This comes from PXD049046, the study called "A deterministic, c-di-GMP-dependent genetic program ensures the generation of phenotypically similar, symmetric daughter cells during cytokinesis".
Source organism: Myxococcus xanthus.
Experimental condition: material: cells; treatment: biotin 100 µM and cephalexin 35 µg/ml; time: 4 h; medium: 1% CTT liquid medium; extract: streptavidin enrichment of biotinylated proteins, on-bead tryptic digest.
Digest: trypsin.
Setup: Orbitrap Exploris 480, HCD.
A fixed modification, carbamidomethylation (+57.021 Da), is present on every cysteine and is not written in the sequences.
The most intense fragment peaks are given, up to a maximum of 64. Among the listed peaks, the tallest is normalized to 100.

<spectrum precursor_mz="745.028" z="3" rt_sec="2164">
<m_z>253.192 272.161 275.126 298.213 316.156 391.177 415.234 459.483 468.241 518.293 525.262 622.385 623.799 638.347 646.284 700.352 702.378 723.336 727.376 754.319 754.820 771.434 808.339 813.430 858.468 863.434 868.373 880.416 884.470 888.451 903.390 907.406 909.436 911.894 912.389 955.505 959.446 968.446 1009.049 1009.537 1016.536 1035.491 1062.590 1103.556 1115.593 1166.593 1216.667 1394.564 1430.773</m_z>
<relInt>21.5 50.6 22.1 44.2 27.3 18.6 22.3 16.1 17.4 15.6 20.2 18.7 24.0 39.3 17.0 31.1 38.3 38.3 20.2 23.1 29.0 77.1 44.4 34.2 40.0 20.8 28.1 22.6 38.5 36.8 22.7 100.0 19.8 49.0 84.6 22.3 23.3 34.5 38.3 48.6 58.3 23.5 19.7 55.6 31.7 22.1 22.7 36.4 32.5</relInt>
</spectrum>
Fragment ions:
mz,ion
1394.564,y_12
754.319,y_13++
868.373,y_15++
911.894,y_16++
968.446,y_17++
298.213,b_3
903.390,y_16-NH3++
959.446,y_17-H2O++
754.820,y_13++ 13C
912.389,y_16++ 13C
Best candidate: IAILSDILGDEDHLGDM[Oxidation]DFK, probability 0.90
Mods: oxidation on M17 | Formula: C97H153N23O35S | Monoisotopic mass: 2232.0620 Da | Share of listed intensity explained: 23% | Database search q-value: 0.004 | Protein's organism: Myxococcus xanthus | Measured neutral mass: 2232.062 Da | Residues whose order the peaks leave open: I1-I3, D6-I7, G9-K20
Another precursor seems to contribute: HHAEEGFVPLEQAVPFAVSASPTALVDR [z=4] - b_2 275.126, y_7 771.434, b_7 808.339, y_8 858.468, b_8 907.406, y_10 1016.536, y_14 1430.773